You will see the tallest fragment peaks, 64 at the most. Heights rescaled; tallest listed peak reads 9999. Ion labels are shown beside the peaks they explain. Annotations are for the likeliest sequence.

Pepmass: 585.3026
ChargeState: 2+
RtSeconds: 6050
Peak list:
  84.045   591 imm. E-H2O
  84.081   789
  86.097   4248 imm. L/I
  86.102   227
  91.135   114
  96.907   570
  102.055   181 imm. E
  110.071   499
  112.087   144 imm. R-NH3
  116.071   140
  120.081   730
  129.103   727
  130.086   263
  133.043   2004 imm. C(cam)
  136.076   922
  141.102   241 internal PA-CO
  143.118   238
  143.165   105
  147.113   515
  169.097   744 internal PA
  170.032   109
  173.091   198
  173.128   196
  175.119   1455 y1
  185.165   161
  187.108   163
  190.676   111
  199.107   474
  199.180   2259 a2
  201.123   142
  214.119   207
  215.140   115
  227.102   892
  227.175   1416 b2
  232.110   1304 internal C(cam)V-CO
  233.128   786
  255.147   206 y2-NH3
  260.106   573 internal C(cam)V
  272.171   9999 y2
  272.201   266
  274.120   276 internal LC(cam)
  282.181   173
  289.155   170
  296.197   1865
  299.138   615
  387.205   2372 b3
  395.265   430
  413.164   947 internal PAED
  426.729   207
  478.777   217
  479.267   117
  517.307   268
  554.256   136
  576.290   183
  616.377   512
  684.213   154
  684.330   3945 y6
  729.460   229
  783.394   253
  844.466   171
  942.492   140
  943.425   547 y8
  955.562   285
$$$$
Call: LLC(cam)VPAEDPR
How sure: 99%
Mods: carbamidomethylation on C3 | Chemical formula: C50H84N14O16S | Monoisotopic mass: 1168.5910 Da | Precursor error: -0.3 ppm | Bond coverage: 5 of 9 | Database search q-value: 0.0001 | Observed mass: 1168.591 Da

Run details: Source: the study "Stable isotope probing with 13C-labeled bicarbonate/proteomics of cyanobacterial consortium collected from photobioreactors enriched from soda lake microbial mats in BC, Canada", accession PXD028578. Digestion: trypsin. Instrument: Q Exactive (fragmentation by HCD).